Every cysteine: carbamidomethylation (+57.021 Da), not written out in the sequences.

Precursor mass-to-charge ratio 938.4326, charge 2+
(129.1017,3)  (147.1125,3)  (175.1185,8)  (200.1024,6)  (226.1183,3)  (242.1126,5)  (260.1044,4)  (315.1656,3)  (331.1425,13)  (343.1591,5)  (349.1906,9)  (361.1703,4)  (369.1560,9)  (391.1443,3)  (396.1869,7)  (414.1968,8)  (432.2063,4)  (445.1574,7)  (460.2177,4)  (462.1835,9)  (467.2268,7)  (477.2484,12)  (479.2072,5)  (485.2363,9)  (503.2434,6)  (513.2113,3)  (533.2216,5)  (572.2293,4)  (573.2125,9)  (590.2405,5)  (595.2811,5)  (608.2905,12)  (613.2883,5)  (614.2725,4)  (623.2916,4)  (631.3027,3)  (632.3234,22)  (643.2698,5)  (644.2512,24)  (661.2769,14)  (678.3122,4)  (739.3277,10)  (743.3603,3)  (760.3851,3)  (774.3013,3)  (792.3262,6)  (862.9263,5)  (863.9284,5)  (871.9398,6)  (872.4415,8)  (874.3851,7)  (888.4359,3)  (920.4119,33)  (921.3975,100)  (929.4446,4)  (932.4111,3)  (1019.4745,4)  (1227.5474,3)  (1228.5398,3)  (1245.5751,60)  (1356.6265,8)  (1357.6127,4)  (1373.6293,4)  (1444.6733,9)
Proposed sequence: STATAAQPEMQQPASTEK
Chance of being right: 0.90
Precursor mass error: -9.2 ppm
Explained intensity: 32%
Backbone bonds with an ion: 9 of 17
Source protein: Small ribosomal subunit protein uS9m (A0A7M7LM20)
Residues: 37-54
Organism: Nasonia vitripennis
Observed mass: 1874.851 Da
Termini: one end was not made by the enzyme
Order not shown by the fragments: S1-T4, P8-E9, P13-E17
Assigned peaks:
  129.1017 y1-H2O
  147.1125 y1
  242.1126 b3-H2O
  315.1656 internal ATAA
  343.1591 b4-H2O
  361.1703 b4
  414.1968 b5-H2O
  432.2063 b5
  485.2363 b6-H2O
  503.2434 b6
  613.2883 b7-H2O
  614.2725 b7-NH3
  623.2916 y11++
  631.3027 b7
  632.3234 y6
  678.3122 y12-H2O++
  743.3603 y7-NH3
  760.3851 y7
  888.4359 y8
  929.4446 prec-H2O++
  1019.4745 y9
  1228.5398 y11-NH3
  1245.5751 y11
  1373.6293 y12
  1444.6733 y13

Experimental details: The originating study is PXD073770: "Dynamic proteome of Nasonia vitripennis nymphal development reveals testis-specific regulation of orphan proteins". Sampled organism(s): Nasonia vitripennis. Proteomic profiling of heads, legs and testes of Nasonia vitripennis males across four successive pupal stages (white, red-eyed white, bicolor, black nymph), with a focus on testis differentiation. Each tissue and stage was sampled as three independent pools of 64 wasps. The sample was digested using trypsin. Instrument of acquisition: Q Exactive HF.